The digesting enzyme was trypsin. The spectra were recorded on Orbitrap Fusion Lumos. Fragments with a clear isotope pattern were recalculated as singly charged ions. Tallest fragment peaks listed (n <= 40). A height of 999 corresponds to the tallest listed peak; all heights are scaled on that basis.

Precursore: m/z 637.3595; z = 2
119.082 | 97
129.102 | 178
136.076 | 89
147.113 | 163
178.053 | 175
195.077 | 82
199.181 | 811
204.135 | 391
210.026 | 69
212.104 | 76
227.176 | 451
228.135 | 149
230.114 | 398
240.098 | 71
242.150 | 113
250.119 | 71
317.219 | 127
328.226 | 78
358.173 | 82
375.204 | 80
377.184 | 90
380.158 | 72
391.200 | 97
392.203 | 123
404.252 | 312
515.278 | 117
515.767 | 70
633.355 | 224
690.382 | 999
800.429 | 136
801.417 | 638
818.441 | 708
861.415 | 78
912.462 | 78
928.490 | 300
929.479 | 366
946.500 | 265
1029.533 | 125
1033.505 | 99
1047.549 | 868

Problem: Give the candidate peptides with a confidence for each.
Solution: LLTQQGTQSLGK - confident, 99%

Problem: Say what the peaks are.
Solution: 129.102: y1-H2O, 147.113: y1, 199.181: a2, 204.135: y2, 212.104: int. TQ-H2O, 227.176: b2, 230.114: int. TQ, 317.219: y3, 328.226: b3, 358.173: int. TQQ, 404.252: y4, 515.767: y10-NH3++, 633.355: y6, 690.382: y7, 800.429: y8-H2O, 801.417: y8-NH3, 818.441: y8, 928.490: y9-H2O, 929.479: y9-NH3, 946.500: y9, 1029.533: y10-H2O, 1047.549: y10

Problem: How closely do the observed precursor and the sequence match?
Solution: The m/z should be 637.3592 in theory, so the error is +0.5 ppm.